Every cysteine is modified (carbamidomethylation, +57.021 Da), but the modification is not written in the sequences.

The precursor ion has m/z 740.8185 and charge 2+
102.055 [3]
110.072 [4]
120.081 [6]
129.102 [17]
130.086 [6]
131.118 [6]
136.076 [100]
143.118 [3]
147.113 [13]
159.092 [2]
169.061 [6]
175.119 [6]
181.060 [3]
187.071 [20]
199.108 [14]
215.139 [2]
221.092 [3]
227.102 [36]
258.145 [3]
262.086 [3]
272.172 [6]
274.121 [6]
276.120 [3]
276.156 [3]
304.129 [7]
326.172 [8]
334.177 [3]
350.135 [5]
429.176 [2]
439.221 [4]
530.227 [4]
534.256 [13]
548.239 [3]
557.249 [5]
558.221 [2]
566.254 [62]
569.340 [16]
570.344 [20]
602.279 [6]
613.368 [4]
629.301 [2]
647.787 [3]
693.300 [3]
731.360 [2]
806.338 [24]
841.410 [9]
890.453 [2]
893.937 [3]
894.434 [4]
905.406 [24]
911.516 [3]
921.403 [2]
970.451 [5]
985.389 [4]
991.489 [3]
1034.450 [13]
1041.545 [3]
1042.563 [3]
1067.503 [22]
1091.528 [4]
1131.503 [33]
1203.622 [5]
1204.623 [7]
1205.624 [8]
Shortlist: {"EGYPEVGM(+15.99)YYEK": 0.99}
Modifications: oxidation on M8; Chemical formula: C67H93N13O23S; Theoretical neutral mass: 1479.6228 Da; Bonds covered: 9 of 11; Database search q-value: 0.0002; Observed mass: 1479.622 Da; Order not shown by the fragments: E1-G2, G7-M8
Identified fragments: 147.113 y1; 276.156 y2; 439.221 y3; 602.279 y4; 806.338 y6; 905.406 y7; 1034.450 y8; 1131.503 y9; 566.254 y9++; 647.787 y10++; 187.071 b2; 350.135 b3; 129.102 y1-H2O; 130.086 y1-NH3; 258.145 y2-H2O; 841.410 y7-CH4SO; 970.451 y8-CH4SO; 1067.503 y9-CH4SO; 534.256 y9-CH4SO++; 557.249 y9-H2O++; 169.061 b2-H2O; 429.176 b4-H2O; 558.221 b5-H2O; 102.055 a1; 199.108 internal PE-CO; 221.092 internal GY; 227.102 internal PE; 326.172 internal PEV; 530.227 internal PEVGM(+15.99); 136.076 Y immonium

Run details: The protease used was trypsin.